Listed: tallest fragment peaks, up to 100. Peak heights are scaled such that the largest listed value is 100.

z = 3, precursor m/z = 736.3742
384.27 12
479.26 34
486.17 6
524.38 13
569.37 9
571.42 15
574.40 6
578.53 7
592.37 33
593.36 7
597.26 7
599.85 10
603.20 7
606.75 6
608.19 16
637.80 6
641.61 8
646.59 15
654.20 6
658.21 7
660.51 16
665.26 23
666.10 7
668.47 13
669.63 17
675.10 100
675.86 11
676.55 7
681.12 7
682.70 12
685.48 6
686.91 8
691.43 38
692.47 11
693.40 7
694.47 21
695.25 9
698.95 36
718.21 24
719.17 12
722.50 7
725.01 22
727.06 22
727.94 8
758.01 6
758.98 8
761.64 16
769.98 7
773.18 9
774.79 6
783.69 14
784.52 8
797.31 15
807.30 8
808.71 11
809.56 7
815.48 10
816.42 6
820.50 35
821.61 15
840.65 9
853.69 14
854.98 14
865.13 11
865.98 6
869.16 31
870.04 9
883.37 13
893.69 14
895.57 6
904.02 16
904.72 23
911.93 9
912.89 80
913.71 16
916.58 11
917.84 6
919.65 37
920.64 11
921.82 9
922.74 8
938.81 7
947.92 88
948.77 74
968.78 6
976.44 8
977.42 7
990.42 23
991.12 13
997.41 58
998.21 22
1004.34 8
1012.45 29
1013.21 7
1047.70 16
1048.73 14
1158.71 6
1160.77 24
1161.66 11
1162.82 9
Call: LAKASGLC[Carbamidomethyl]DMIKVEVIGC[Carbamidomethyl]SR
Posterior probability: 0.90
Molecular formula: C92H163N27O29S3
Error: -12.0 ppm
Cleavages seen: 14 of 19
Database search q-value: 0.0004
Source protein: Thiazole synthase (thiG, O31618)
Measured neutral mass: 2206.101 Da
What each peak is: 384.27 -> b4 | 479.26 -> y4 | 524.38 -> b10^2 or y9^2 | 574.40 -> y5-H2O | 592.37 -> y5 | 593.36 -> y5 isotope | 641.61 -> b7 | 646.59 -> y11^2 | 675.10 -> y18^3 | 685.48 -> b13-H2O^2 | 691.43 -> y6 | 692.47 -> y6 isotope | 694.47 -> b13^2 | 698.95 -> y19^3 | 758.98 -> b14^2 | 808.71 -> b15^2 | 820.50 -> y7 | 821.61 -> y7 isotope | 840.65 -> y14^2 | 865.13 -> b16^2 | 869.16 -> y15^2 | 893.69 -> b17^2 | 912.89 -> y16^2 | 916.58 -> b9 | 919.65 -> y8 | 920.64 -> y8 isotope | 947.92 -> y17^2 | 1047.70 -> y9 or y19^2 | 1160.77 -> y10 or b11

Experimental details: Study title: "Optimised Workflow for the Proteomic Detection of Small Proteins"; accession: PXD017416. The sample material stems from Bacillus subtilis subsp. subtilis str. 168. Experimental condition: strain: 168 trp+; material: cells (intracellular proteins); extract: Arg-C digest; method: LTQ Orbitrap Elite, CID. Method used for fragmentation: CID. MS2 resolution: low (0.5 m/z tolerance).